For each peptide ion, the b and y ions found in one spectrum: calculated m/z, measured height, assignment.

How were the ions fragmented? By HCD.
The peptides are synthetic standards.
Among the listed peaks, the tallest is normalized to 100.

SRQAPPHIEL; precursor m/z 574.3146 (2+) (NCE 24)
• m/z 132.102 (1) y1
• m/z 244.140 (2) b2
• m/z 261.145 (3) y2
• m/z 270.648 (1) b5++
• m/z 319.174 (4) b6++
• m/z 372.199 (1) b3
• m/z 374.229 (7) y3
• m/z 387.704 (80) b7++
• m/z 443.236 (17) b4
• m/z 444.246 (85) b8++
• m/z 508.767 (100) b9++
• m/z 511.287 (2) y4
• m/z 540.289 (5) b5
• m/z 608.340 (5) y5
• m/z 637.342 (2) b6
• m/z 705.393 (16) y6
• m/z 774.401 (23) b7
• m/z 776.430 (1) y7
• m/z 887.485 (6) b8
• m/z 904.489 (1) y8

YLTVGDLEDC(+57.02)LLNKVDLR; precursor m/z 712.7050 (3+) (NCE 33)
• m/z 175.119 (39) y1
• m/z 277.155 (47) b2
• m/z 288.203 (100) y2
• m/z 378.202 (14) b3
• m/z 403.230 (16) y3
• m/z 502.298 (14) y4
• m/z 623.335 (11) y10++
• m/z 687.856 (21) y11++
• m/z 801.911 (14) y13++
• m/z 830.422 (78) y14++
• m/z 857.520 (31) y7
• m/z 879.956 (38) y15++
• m/z 930.480 (50) y16++
• m/z 1130.635 (13) y9
• m/z 1245.662 (21) y10
• m/z 1374.705 (15) y11

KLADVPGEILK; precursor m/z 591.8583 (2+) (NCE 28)
• m/z 147.113 (16) y1
• m/z 242.186 (15) b2
• m/z 260.197 (15) y2
• m/z 313.223 (6) b3
• m/z 373.281 (8) y3
• m/z 405.721 (2) b8++
• m/z 428.250 (14) b4
• m/z 462.263 (1) b9++
• m/z 502.324 (1) y4
• m/z 527.319 (23) b5
• m/z 559.345 (3) y5
• m/z 624.372 (1) b6
• m/z 656.398 (73) y6
• m/z 681.393 (1) b7
• m/z 755.466 (32) y7
• m/z 810.436 (20) b8
• m/z 870.493 (23) y8
• m/z 923.520 (28) b9
• m/z 941.530 (100) y9
• m/z 1036.604 (16) b10
• m/z 1054.614 (53) y10

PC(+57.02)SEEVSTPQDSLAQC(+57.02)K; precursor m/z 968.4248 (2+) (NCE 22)
• m/z 147.113 (3) y1
• m/z 258.091 (22) b2
• m/z 307.143 (15) y2
• m/z 345.123 (8) b3
• m/z 435.202 (12) y3
• m/z 474.165 (16) b4
• m/z 506.239 (15) y4
• m/z 603.208 (28) b5
• m/z 619.323 (4) y5
• m/z 702.276 (50) b6
• m/z 706.355 (22) y6
• m/z 789.308 (17) b7
• m/z 821.382 (7) y7
• m/z 890.356 (35) b8
• m/z 919.898 (3) y16++
• m/z 1046.494 (100) y9
• m/z 1115.467 (3) b10
• m/z 1147.541 (23) y10
• m/z 1230.494 (9) b11
• m/z 1234.573 (57) y11
• m/z 1317.526 (2) b12
• m/z 1333.642 (16) y12
• m/z 1430.610 (4) b13
• m/z 1462.684 (7) y13
• m/z 1501.647 (3) b14
• m/z 1591.727 (2) y14
• m/z 1629.706 (2) b15
• m/z 1678.759 (7) y15

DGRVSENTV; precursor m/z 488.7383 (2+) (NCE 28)
• m/z 118.086 (25) y1
• m/z 173.056 (1) b2
• m/z 219.134 (28) y2
• m/z 258.132 (1) b5++
• m/z 322.654 (3) b6++
• m/z 329.157 (9) b3
• m/z 333.177 (2) y3
• m/z 379.675 (14) b7++
• m/z 428.225 (13) b4
• m/z 430.199 (39) b8++
• m/z 462.219 (2) y4
• m/z 515.257 (19) b5
• m/z 644.300 (52) b6
• m/z 758.343 (100) b7
• m/z 859.390 (46) b8

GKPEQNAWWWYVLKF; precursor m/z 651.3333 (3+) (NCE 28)
• m/z 166.086 (49) y1
• m/z 186.124 (66) b2
• m/z 294.181 (79) y2
• m/z 327.664 (3) b6++
• m/z 335.202 (7) y5++
• m/z 363.182 (11) b7++
• m/z 407.265 (47) y3
• m/z 412.219 (3) b4
• m/z 428.242 (18) y6++
• m/z 456.222 (20) b8++
• m/z 506.334 (46) y4
• m/z 521.281 (16) y7++
• m/z 549.262 (15) b9++
• m/z 614.321 (6) y8++
• m/z 642.301 (10) b10++
• m/z 654.321 (13) b6
• m/z 669.397 (100) y5
• m/z 723.833 (11) b11++
• m/z 725.358 (64) b7
• m/z 773.367 (7) b12++
• m/z 829.909 (4) b13++
• m/z 855.476 (92) y6
• m/z 883.938 (11) y13++
• m/z 911.437 (69) b8
• m/z 1041.556 (58) y7
• m/z 1097.516 (43) b9
• m/z 1227.635 (14) y8
• m/z 1283.596 (8) b10
• m/z 1446.659 (4) b11
• m/z 1545.727 (4) b12

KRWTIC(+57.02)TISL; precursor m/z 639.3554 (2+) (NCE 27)
• m/z 132.102 (14) y1
• m/z 219.134 (54) y2
• m/z 285.203 (3) b2
• m/z 332.218 (6) y3
• m/z 423.226 (6) b6++
• m/z 433.266 (2) y4
• m/z 471.283 (2) b3
• m/z 473.750 (58) b7++
• m/z 530.292 (100) b8++
• m/z 572.330 (4) b4
• m/z 573.808 (70) b9++
• m/z 593.296 (5) y5
• m/z 685.414 (20) b5
• m/z 706.380 (2) y6
• m/z 845.445 (7) b6
• m/z 946.493 (30) b7
• m/z 993.507 (2) y8
• m/z 1059.577 (52) b8
• m/z 1146.609 (6) b9
• m/z 1149.609 (3) y9

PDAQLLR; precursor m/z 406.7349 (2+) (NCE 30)
• m/z 175.119 (12) y1
• m/z 213.087 (32) b2
• m/z 284.124 (10) b3
• m/z 288.203 (10) y2
• m/z 401.287 (17) y3
• m/z 412.183 (5) b4
• m/z 525.267 (3) b5
• m/z 529.346 (16) y4
• m/z 600.383 (66) y5
• m/z 715.410 (100) y6